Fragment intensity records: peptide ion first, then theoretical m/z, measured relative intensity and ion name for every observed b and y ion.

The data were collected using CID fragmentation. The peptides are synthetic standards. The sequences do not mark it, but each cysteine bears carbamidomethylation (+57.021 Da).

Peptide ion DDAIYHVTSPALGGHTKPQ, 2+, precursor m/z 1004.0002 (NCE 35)
302.0983|5 [b3]
372.2242|4 [y3]
415.1823|7 [b4]
473.2718|6 [y4]
501.7300|2 [b9²⁺]
550.2563|2 [b10²⁺]
578.2457|4 [b5]
585.7749|1 [b11²⁺]
610.3307|4 [y5]
646.8515|2 [y13²⁺]
667.3522|4 [y6]
670.8277|4 [b13²⁺]
699.3384|3 [b14²⁺]
715.3046|53 [b6]
724.3737|16 [y7]
767.8679|14 [b15²⁺]
796.9126|26 [y15²⁺]
814.3730|67 [b7]
818.3917|18 [b16²⁺]
837.4577|9 [y8]
853.4547|5 [y16²⁺]
882.4392|100 [b17²⁺]
888.9732|62 [y17²⁺]
908.4948|6 [y9]
915.4207|29 [b8]
930.9656|23 [b18²⁺]
946.4867|44 [y18²⁺]
1005.5476|4 [y10]
1092.5796|32 [y11]
1099.5055|1 [b10]
1170.5426|8 [b11]
1193.6273|76 [y12]
1283.6266|17 [b12]
1292.6957|38 [y13]
1340.6481|7 [b13]
1397.6696|7 [b14]
1429.7546|23 [y14]
1534.7285|9 [b15]
1592.8180|8 [y15]
1635.7761|3 [b16]
1763.8711|21 [b17]

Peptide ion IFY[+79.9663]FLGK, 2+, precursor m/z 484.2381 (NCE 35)
204.1343|3 [y2]
232.6470|33 [y4²⁺]
261.1598|19 [b2]
317.2183|2 [y3]
427.6960|6 [y6²⁺]
464.2867|5 [y4]
504.1894|5 [b3]
651.2578|2 [b4]
707.3164|100 [y5]
764.3419|3 [b5]
821.3633|2 [b6]
854.3848|29 [y6]

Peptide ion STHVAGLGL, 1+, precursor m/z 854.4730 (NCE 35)
326.1459|7 [b3]
425.2143|15 [b4]
496.2514|15 [b5]
529.3344|3 [y6]
553.2729|14 [b6]
666.3933|100 [y7]
723.3784|29 [b8]

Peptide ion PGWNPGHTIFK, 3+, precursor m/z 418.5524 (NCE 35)
147.1128|10 [y1]
155.0815|8 [b2]
254.6601|6 [y4²⁺]
294.1812|11 [y2]
323.1896|24 [y5²⁺]
341.1608|15 [b3]
351.7003|8 [y6²⁺]
373.6721|35 [b7²⁺]
400.2267|100 [y7²⁺]
407.2653|18 [y3]
424.1959|5 [b8²⁺]
455.2037|35 [b4]
457.2481|18 [y8²⁺]
480.7379|23 [b9²⁺]
508.3130|34 [y4]
550.2878|31 [y9²⁺]
552.2565|6 [b5]
554.2722|21 [b10²⁺]
578.7985|81 [y10²⁺]
609.2780|11 [b6]
645.3719|24 [y5]
702.3933|6 [y6]
799.4461|21 [y7]
913.4890|3 [y8]

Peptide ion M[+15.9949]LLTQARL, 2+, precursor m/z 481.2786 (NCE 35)
261.1267|40 [b2]
288.2030|9 [y2]
294.6768|1 [y5²⁺]
351.2189|4 [y6²⁺]
359.2401|19 [y3]
374.2108|66 [b3]
407.7609|6 [y7²⁺]
415.7313|71 [b7²⁺]
475.2585|6 [b4]
487.2987|12 [y4]
588.3464|100 [y5]
603.3171|6 [b5]
674.3542|4 [b6]
701.4304|74 [y6]
814.5145|3 [y7]
830.4553|10 [b7]

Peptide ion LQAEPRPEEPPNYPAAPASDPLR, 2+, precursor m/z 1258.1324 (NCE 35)
385.2558|36 [y3]
695.3835|7 [b6]
733.3754|2 [y14²⁺]
755.4046|5 [y7]
792.4363|2 [b7]
809.8966|1 [b14²⁺]
826.4418|3 [y8]
921.4789|24 [b8]
994.5316|11 [y10]
1037.5212|100 [y19²⁺]
1050.5215|66 [b9]
1066.0082|2 [b20²⁺]
1137.5612|2 [y21²⁺]
1157.5950|6 [y11]
1244.6270|1 [b11]
1271.6378|3 [y12]
1358.6699|5 [b12]
1368.6907|1 [y13]
1465.7434|64 [y14]
1521.7333|6 [b13]
1594.7860|8 [y15]
1689.8231|19 [b15]
1760.8602|6 [b16]
1820.8813|8 [y17]

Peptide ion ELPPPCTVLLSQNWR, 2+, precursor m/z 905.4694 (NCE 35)
690.3318|3 [y5]
735.8798|2 [y12²⁺]
784.4061|100 [y13²⁺]
803.4158|2 [y6]
840.9481|1 [y14²⁺]
916.4999|2 [y7]
1470.7522|1 [y12]